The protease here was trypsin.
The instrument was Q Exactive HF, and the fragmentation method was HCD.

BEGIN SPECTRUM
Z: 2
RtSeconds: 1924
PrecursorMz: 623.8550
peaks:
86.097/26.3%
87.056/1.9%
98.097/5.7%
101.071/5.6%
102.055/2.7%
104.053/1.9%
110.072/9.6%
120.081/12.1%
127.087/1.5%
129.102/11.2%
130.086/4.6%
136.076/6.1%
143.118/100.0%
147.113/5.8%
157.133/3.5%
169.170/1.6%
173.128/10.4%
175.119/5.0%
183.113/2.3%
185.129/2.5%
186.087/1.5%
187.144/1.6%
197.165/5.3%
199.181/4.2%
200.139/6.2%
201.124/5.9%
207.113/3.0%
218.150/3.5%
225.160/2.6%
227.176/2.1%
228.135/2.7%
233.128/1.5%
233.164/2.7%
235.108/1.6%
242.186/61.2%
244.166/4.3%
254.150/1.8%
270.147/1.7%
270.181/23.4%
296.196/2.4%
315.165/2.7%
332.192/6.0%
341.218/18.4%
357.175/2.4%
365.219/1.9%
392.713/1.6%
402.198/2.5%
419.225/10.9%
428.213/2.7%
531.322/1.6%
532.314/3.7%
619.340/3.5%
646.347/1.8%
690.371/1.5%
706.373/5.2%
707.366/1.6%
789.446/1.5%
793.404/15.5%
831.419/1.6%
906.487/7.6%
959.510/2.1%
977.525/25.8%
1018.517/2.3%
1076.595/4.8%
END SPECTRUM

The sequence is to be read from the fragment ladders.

The precursor appears at m/z 623.8550 with charge 2+; its neutral mass is 1245.695 Da.

Reading the y ions from the C-terminus, with water plus a proton (19.018) as the start:
y1 147.113: +128.095 = K
y2 218.150: +71.037 = A
y3 332.192: +114.042 = N
y4 419.225: +87.033 = S
y5 532.314: +113.089 = L/I
y6 619.340: +87.026 = S
y7 706.373: +87.033 = S
y8 793.404: +87.031 = S
y9 906.487: +113.083 = L/I
y10 977.525: +71.038 = A
y11 1076.595: +99.070 = V
MH+ - last y ion: 170.11 = L/I with the terminal +57.02

b series | from N-terminus | start H+ (1.007):
b2 270.181: +269.174 = possibly L/I + R
b3 341.218: +71.037 = A

The spectrum matches (cam)-IVALSSSLSNAK, whose calculated mass is 1245.693 Da. These steps cannot tell L from I.

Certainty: probable, 85%
Fragment ions: immonium L/I = 86.097 | immonium N = 87.056 | y1-H2O+ = 129.102 | y1-NH3+ = 130.086 | a1+ = 143.118 | y1+ = 147.113 | internal AL-CO = 157.133 | internal AL = 185.129 | internal NA = 186.087 | y2-H2O+ = 200.139 | y2-NH3+ = 201.124 | y2+ = 218.150 | a2+ = 242.186 | b2+ = 270.181 | y3-NH3+ = 315.165 | y3+ = 332.192 | b3+ = 341.218 | y4-NH3+ = 402.198 | y4+ = 419.225 | y5+ = 532.314 | y6+ = 619.340 | y7+ = 706.373 | y8+ = 793.404 | y9+ = 906.487 | y10-H2O+ = 959.510 | y10+ = 977.525 | y11+ = 1076.595